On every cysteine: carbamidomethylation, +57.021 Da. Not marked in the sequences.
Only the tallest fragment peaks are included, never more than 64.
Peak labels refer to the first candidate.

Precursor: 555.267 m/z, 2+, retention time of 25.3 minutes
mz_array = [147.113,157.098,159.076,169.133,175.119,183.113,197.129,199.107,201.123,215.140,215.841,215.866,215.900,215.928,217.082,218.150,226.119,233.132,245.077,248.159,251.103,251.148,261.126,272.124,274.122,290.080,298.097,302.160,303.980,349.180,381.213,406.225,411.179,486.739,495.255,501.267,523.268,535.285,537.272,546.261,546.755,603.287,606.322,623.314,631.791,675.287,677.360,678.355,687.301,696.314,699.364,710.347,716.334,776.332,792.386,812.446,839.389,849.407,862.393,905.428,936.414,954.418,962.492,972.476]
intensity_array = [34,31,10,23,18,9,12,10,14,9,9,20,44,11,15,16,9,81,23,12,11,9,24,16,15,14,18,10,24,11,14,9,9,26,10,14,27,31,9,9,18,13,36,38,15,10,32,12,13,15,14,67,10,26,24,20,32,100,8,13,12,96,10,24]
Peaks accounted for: y(1) (175.119); b(2)-CH4SO (197.129); a(2) (233.132); b(2) (261.126); y(3) (349.180); prec-CH4SO^2 (523.268); y(5) (535.285); prec-H2O^2 (546.261); prec-NH3^2 (546.755); y(6) (606.322); y(7) (677.360); y(8) (792.386); y(9) (849.407); y(10) (962.492)
Hits:
  M[Oxidation]LGDAASVSSR: 99%
Modified residues: oxidation on M1 | Formula: C43H76N14O18S | Monoisotopic mass: 1108.5183 Da | Cleavages seen: 8 of 10 | Observed mass: 1108.519 Da
Probably co-isolated: GVDESGANSFK, 2+, precursor 555.76. Ions: y(1) (147.113); b(2) (157.098); b(3) (272.124); y(3) (381.213); y(4) (495.255); y(6) (623.314); y(7) (710.347); y(8) (839.389); y(9) (954.418)

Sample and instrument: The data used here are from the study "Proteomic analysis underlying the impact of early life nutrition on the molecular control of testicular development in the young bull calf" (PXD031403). Derived from Bos taurus. Holstein bull calves were fed a high or moderate plane of nutrition for the first 12 weeks of life. Testes parenchyma proteomes were compared to see how early life nutrition affects testicular development. Sample conditions: material: testes parenchyma. The protease here was trypsin. Data were collected with HCD fragmentation on Q Exactive.